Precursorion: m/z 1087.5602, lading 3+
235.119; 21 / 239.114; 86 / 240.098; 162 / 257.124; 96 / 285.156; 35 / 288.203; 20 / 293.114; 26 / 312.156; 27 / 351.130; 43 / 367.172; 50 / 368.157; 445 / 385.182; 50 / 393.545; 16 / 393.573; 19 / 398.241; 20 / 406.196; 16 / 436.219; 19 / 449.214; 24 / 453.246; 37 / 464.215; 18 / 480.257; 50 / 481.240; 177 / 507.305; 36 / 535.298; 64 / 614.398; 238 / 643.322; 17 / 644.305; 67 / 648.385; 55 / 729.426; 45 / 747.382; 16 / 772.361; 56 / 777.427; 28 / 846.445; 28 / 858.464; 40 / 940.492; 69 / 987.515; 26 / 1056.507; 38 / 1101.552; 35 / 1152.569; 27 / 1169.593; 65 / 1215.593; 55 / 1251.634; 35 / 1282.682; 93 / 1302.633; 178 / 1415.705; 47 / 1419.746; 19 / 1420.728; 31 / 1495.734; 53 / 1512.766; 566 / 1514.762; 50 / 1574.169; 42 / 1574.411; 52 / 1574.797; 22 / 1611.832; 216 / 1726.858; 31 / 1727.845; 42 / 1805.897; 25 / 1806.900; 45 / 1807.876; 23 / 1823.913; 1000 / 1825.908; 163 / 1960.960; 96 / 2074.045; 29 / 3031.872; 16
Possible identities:
1. QQQLYEIGNLLHPDVPISNNEEDNLVIR: 0.99
Modifications: none
Formula: C142H226N40O48
Calculated mass: 3259.6473 Da
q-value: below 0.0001
From protein: serine--tRNA ligase (G4VIZ9)
Order not fixed by the main ion series: L4-L10, N24-V26, I27-R28
Peak identities: 235.119: int HP, 239.114: b2-H2O, 240.098: b2-NH3, 257.124: b2, 285.156: int IGN, 288.203: y2, 293.114: int YE, 312.156: int PDV, 367.172: b3-H2O, 368.157: b3-NH3, 385.182: b3, 398.241: int IGNL, 406.196: int LYE, 449.214: int HPDV, 480.257: b4-H2O, 481.240: b4-NH3, 614.398: y5, 643.322: b5-H2O, 644.305: b5-NH3, 729.426: y6, 772.361: b6-H2O, 858.464: y7, 987.515: y8, 1056.507: b9-H2O, 1101.552: y9, 1169.593: b10-H2O, 1215.593: y10, 1282.682: b11-H2O, 1302.633: y11, 1415.705: y12, 1419.746: b12-H2O, 1420.728: b12-NH3, 1495.734: y13-NH3, 1512.766: y13, 1611.832: y14, 1726.858: y15, 1805.897: y16-H2O, 1806.900: y16-NH3, 1823.913: y16, 1960.960: y17, 2074.045: y18

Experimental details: Biological source: Schistosoma mansoni. Digestion of the proteins employed trypsin.